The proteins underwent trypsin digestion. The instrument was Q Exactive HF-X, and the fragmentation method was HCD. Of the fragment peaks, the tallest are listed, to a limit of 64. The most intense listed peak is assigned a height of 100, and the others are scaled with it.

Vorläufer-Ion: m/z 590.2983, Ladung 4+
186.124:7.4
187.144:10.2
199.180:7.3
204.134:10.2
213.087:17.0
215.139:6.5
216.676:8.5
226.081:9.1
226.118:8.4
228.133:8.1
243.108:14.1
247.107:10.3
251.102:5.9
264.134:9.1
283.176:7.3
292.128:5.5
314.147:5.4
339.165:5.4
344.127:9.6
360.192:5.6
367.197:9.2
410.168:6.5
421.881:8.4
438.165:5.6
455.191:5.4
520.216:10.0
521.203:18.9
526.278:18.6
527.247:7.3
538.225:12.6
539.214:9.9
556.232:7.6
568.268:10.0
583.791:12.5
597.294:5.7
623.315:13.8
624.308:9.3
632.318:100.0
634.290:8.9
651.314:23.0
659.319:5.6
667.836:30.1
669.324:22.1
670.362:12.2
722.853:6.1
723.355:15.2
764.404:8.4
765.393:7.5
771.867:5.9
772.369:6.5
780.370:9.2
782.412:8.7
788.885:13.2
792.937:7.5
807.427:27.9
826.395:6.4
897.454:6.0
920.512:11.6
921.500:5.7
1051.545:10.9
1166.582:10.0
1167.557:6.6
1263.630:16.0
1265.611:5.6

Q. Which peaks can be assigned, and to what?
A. y10++ at 632.318; y11++ at 667.836; y6 at 807.427; b5-H2O at 651.314; b5 at 669.324; y8++ at 526.278; internal PD at 213.087; y10 at 1263.630; y12-NH3++ at 723.355; internal NQ at 243.108; y10-H2O++ at 623.315; y13++ at 788.885; b4-H2O at 538.225; y9++ at 583.791; y5 at 670.362; y7 at 920.512; y8 at 1051.545; y2 at 204.134; internal TL-CO at 187.144; y9 at 1166.582; b4-NH3 at 539.214; internal PDM at 344.127; y3 at 367.197; y13-NH3++ at 780.370; a2 at 264.134; b6 at 782.412; y10+++ at 421.881; b6-H2O at 764.404; internal LN at 228.133; y2-H2O at 186.124; internal TL at 215.139; y12-H2O++ at 722.853; y11-NH3++ at 659.319; b3-NH3 at 438.165; b2 at 292.128; internal NQA at 314.147; b3 at 455.191

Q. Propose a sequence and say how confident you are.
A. QYYTLLNQAPDMLHRFYGK [0.99]

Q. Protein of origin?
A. Ras GTPase-activating protein-binding protein 1 (G3bp1, P97855), residues 18 to 36.

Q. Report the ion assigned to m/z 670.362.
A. The peak at m/z 670.362 comes from y5, that is, the last 5 residues (RFYGK), charge 1+.

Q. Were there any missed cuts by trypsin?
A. Cleavage was missed after R15, for a total of 1.

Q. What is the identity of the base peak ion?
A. m/z 632.318, ion y10++, the last 10 residues (PDMLHRFYGK), charge 2+.